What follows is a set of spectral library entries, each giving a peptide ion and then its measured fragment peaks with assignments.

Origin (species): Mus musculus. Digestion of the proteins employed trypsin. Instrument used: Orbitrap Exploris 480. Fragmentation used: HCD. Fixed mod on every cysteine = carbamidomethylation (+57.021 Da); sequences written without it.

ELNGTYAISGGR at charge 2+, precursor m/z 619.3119
129.103  22%
136.076  21% = Imm-Y
175.119  17% = y1
183.148  18%
193.782  9%
197.129  29%
199.074  8%
215.140  71% = a2
225.124  17% = b2-H2O
228.325  13%
228.352  13%
243.135  15% = b2
289.163  14% = y3
339.169  11% = b3-H2O
376.194  58% = y4
396.188  10% = b4-H2O
462.207  10%
479.227  13%
480.207  10%
489.282  41% = y5
489.752  10%
490.277  17%
560.314  78% = y6
561.325  11%
562.704  13%
608.799  9%
610.304  11% = precursor-H2O 2+
723.376  100% = y7
824.426  30% = y8
863.421  10%
881.450  75% = y9
956.460  9%
962.465  14%
977.473  11% = y10-H2O
978.456  9% = y10-NH3
995.491  85% = y10
1026.524  14%
Probability: 0.99

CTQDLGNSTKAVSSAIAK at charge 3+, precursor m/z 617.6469
171.078  22%
175.119  63%
189.070  17%
218.151  43% = y2
226.119  16%
228.341  23%
234.092  56% = a2
262.086  25% = b2
271.177  19%
296.470  11%
330.166  20%
331.232  14% = y3
401.290  33%
502.233  18%
576.335  24% = y6
600.330  14%
605.974  23%
608.329  33%
611.643  36% = precursor-H2O 3+
673.888  71% = y14 2+
692.388  14%
731.399  100% = y15 2+
746.442  27% = y8
786.419  25% = y16-H2O 2+
786.911  75% = y16-NH3 2+
795.425  80% = y16 2+
845.957  24% = y17 2+
874.535  19% = y9
947.434  16%
1034.467  21%
Probability: 0.99

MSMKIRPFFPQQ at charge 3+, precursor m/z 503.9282
191.085  20% = a2
219.081  16% = b2
226.119  25%
228.341  26%
240.097  6%
241.082  11%
245.129  11%
260.143  8%
281.052  15%
282.053  19%
299.064  25%
300.061  39%
323.313  7%
331.189  5%
332.111  11% = b3-H2O
338.137  10%
345.979  9%
355.163  9% = y3-NH3
370.873  6%
374.206  7% = b6 2+
392.193  6%
415.034  12%
416.038  39%
422.733  6% = b7 2+
482.268  13%
490.287  7%
496.264  31% = b8 2+
509.289  8%
555.799  60%
569.798  100% = b9 2+
604.329  13%
618.326  31% = b10 2+
626.832  33%
661.377  9%
682.353  18% = b11 2+
747.400  9% = b6
773.411  12%
789.476  16%
858.513  10%
886.504  13%
903.523  7%
920.521  13%
991.524  18% = b8
1007.551  26%
1104.584  10%
1110.599  13% = a9
1111.587  9%
1138.582  34% = b9
1140.613  9%
1232.653  12%
Probability: 0.99

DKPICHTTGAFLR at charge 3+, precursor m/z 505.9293
157.098  2%
175.120  13% = y1
183.149  29% = int(PI-CO)
184.109  15%
198.124  4%
209.092  33%
209.116  3%
211.144  14% = int(PI)
226.119  50% = b2-H2O
226.146  3%
227.103  6% = b2-NH3
228.347  4%
244.129  15% = b2
270.103  4% = int(CH-CO)
271.177  3% = y2-NH3
274.123  2% = int(IC)
281.070  3%
298.097  11% = int(CH)
301.060  3%
343.181  3%
371.175  22% = int(PIC)
412.886  2%
418.038  4%
418.886  5%
424.889  8% = y11 3+
426.710  2% = b7 2+
435.272  4% = y3
439.179  3%
442.738  7% = y8-H2O 2+
451.744  9% = y8 2+
480.240  6%
493.919  2%
500.264  3%
508.233  7% = int(PICH)
513.747  3%
522.756  22% = y9-H2O 2+
531.761  39% = y9 2+
563.332  26% = y5
579.295  7% = y10-H2O 2+
581.278  3%
588.306  13% = y10 2+
591.280  2%
592.275  2%
605.811  2%
609.284  5% = int(PICHT)
614.294  2% = b5
618.824  6%
619.318  5%
627.824  30% = y11-H2O 2+
636.325  3%
636.829  100% = y11 2+
664.378  49% = y6
729.407  2%
747.411  5% = y7-H2O
751.367  3%
765.426  52% = y7
838.398  3%
884.473  7% = y8-H2O
885.465  4% = y8-NH3
902.484  41% = y8
985.450  3%
1044.507  4% = y9-H2O
1062.514  39% = y9
1175.600  4% = y10
Probability: 0.99

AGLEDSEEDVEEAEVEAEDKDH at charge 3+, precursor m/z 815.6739
173.129  53%
201.087  28%
203.103  51%
204.135  42%
228.339  29%
231.097  91%
242.149  77% = b3
243.135  37%
314.136  67%
319.163  23%
330.130  24% = int(EEA)
332.146  55%
371.193  34% = b4
399.200  43% = y3
461.151  26% = int(EDSE)
514.222  40% = y4
633.289  24%
643.270  43% = y5
683.847  24%
714.304  98% = y6
750.825  25%
796.879  28%
805.886  28%
808.352  38%
817.409  42%
825.337  26% = y7-H2O
826.342  32%
843.348  99% = y7
872.352  24% = y15 2+
872.863  55%
878.929  38%
898.414  35%
899.399  25%
929.446  57%
937.392  40%
942.423  70% = y8
946.364  23% = b9
980.897  67%
1009.464  97%
1010.455  26%
1026.464  32%
1027.436  23% = b10-H2O
1029.905  32%
1038.422  71%
1038.927  100%
1039.410  34%
1071.457  49% = y9
1072.469  74%
1093.941  33%
1102.941  67%
1103.428  59%
1109.530  28%
1125.533  50%
1142.485  61% = y10
1143.498  69% = y10 isotope
1238.631  34%
1271.544  44% = y11
1272.544  69%
1366.680  53%
1383.587  25%
1400.587  50% = y12
1401.579  88%
1481.723  28%
1615.676  33%
Probability: 0.99